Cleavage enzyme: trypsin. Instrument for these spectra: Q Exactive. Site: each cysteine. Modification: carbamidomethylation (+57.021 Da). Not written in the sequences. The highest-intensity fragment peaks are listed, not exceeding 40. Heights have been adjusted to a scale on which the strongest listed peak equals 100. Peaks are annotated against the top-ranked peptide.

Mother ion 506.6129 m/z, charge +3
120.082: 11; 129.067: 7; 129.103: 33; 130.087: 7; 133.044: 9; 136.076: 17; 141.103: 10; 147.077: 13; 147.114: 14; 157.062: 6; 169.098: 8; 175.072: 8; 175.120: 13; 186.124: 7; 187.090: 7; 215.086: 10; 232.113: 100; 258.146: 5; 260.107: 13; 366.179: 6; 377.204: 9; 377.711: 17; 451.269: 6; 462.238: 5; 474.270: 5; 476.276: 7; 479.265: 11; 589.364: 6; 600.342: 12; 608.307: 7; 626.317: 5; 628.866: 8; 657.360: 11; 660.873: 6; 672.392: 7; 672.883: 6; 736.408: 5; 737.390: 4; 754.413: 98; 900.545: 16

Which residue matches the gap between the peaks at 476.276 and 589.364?
With a residue mass of 113.084, leucine or isoleucine (L/I) matches the gap of 113.088.

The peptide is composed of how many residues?
Residue count: 16.

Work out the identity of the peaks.
129.103: y1-H2O | 130.087: y1-NH3 | 147.077: a2 | 147.114: y1 | 157.062: b2-H2O | 175.072: b2 | 258.146: y2-H2O | 377.204: y3 | 476.276: y4 | 589.364: y5 | 628.866: y13^2 | 672.392: y14^2 | 900.545: y8

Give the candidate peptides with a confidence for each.
SSSGGGGKPTILVTEK (confidence 99%)

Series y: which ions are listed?
y1, y3, y4, y5, y8, y13 and y14.

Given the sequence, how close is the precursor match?
The deviation from the calculated m/z of 506.6105 is +4.7 ppm.

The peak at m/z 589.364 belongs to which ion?
The peak at m/z 589.364 belongs to y5, i.e. the last 5 residues (LVTEK), charge 1+.

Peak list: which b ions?
b2.